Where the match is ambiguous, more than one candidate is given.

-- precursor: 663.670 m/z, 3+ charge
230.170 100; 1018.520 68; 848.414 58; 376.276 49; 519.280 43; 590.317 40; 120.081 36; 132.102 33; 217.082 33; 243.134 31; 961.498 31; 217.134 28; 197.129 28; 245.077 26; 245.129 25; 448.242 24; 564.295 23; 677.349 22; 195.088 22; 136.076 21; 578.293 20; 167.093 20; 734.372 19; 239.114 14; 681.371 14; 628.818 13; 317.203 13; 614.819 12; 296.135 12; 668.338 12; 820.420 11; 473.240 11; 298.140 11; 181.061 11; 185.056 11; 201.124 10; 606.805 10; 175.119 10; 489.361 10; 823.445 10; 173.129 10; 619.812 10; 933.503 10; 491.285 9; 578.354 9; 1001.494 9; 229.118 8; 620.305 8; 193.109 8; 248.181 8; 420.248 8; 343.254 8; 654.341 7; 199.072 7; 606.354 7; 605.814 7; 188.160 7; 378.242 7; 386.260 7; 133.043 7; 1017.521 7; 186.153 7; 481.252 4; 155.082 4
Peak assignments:
ion	m/z
imm. F	120.081
y1	132.102
internal GH-CO	167.093
internal GH	195.088
internal LD-CO	201.124
internal DE-CO	217.082
internal PF-CO	217.134
internal LD	229.118
intact tag	230.170
internal HT	239.114
y2-H2O	243.134
internal DE	245.077
internal PF	245.129
internal GHT	296.135
b1	317.203
a2	420.248
b2	448.242
internal PFLD	473.240
a3	491.285
b3	519.280
b10^2+	578.293
b4	590.317
b11-H2O^2+	619.812
b11-NH3^2+	620.305
b11^2+	628.818
b12-H2O^2+	668.338
b5	677.349
b6	734.372
a7	820.420
b7	848.414
a8	933.503
b8	961.498
b9-NH3	1001.494
b9	1018.520
Putative peptide: (tmt)-SMAASGNLGHTPFLDEL
Confidence: 99%
Other possibilities: nothing close
Chemical formula: C84[13C]4H138N21[15N]O28S
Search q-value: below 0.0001
Taxon: Mus musculus
Neutral mass: 1987.988 Da

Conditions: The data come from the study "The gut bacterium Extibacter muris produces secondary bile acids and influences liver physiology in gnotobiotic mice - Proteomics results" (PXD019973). Species: Mus musculus. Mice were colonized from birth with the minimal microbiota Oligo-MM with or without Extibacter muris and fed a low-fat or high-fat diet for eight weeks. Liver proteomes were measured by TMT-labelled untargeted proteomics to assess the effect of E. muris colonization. Sample details: material: liver. The proteins underwent trypsin digestion. Measured on Q Exactive HF.